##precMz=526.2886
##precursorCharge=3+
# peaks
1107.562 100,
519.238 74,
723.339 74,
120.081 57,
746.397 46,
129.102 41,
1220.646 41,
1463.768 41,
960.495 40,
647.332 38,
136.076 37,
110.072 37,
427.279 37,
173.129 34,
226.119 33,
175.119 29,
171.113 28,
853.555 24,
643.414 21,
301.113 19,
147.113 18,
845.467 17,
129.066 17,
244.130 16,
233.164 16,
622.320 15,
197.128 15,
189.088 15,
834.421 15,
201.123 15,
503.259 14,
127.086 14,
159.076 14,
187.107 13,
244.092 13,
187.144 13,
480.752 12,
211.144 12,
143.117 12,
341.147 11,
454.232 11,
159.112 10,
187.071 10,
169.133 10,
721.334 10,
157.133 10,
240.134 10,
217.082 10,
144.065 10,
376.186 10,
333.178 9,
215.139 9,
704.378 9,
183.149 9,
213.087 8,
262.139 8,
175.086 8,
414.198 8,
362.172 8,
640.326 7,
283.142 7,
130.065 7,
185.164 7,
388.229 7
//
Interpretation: IGSVIFDVVKPC(+57.02)SR - 99%
Modified residues: carbamidomethylation on C12
Error: -0.2 ppm
Matched intensity: 47%
Bond coverage: 10 of 13
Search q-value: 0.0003
Stretches of unproven order: S3-V4, P11-S13
Fragment annotation:
1107.562  y9
519.238  y4
120.081  imm. F
746.397  y6
1220.646  y10
1463.768  y13
960.495  y8
647.332  y5
226.119  int GSV-18
175.119  y1
171.113  b2
845.467  y7
244.130  int GSV
187.107  int SV
480.752  y8(2+)
143.117  a2
159.112  int SV-28
240.134  b3-18
376.186  int IFD
362.172  int FDV

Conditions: The sample was sourced from Enterobacter cloacae. Recorded for this sample: strain: ATCC 23355; material: cell lysate; extract: streptavidin enrichment of click-labelled proteins. Proteins were cut into peptides with trypsin. The instrument used was Q Exactive Plus. These are deconvoluted peaks, so an ion of higher charge, the precursor included, can appear at its 1+ m/z.